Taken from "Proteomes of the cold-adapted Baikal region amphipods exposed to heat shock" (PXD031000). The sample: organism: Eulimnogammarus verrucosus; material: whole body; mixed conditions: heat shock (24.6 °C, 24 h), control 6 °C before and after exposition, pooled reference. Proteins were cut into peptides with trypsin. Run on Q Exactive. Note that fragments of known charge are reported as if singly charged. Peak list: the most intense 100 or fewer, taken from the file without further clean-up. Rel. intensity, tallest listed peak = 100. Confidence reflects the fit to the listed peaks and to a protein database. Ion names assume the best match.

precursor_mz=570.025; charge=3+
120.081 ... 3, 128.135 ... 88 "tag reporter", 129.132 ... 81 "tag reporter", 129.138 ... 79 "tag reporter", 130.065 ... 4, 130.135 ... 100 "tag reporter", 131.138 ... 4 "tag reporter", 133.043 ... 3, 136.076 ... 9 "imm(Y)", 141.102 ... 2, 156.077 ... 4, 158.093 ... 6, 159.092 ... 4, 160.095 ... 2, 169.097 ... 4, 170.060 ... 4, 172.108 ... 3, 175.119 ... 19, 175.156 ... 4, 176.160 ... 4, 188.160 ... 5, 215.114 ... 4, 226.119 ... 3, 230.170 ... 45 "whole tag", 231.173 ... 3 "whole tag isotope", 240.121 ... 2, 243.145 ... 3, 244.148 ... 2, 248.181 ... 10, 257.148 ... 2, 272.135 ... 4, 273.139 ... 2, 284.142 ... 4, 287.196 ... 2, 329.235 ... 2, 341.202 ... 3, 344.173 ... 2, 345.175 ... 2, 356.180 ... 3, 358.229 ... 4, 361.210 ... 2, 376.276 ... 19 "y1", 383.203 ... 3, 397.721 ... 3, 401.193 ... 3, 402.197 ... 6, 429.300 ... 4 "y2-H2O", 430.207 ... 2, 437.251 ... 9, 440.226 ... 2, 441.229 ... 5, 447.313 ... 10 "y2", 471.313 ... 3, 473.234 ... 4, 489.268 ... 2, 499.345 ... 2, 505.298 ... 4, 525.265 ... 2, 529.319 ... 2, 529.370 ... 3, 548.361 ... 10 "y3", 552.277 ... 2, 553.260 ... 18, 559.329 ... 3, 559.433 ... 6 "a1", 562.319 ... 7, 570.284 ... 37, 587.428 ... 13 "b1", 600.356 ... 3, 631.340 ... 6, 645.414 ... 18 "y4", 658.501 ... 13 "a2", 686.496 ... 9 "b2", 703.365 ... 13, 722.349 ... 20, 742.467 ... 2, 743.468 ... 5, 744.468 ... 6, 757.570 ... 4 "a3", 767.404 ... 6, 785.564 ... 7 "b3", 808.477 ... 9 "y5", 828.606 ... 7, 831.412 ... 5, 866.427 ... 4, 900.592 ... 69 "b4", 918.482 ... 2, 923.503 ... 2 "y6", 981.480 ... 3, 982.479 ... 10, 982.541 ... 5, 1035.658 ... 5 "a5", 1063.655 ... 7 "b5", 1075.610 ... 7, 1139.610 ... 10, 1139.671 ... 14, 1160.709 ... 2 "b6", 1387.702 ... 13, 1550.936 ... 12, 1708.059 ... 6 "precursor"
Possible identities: {"(+229.16)-K(+229.16)VVDYPTAK(+229.16)": 0.99}
Chemical formula: C71[13C]12H137N14[15N]3O20
Calculated monoisotopic mass: 1707.0539 Da
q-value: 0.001
Measured neutral mass: 1707.053 Da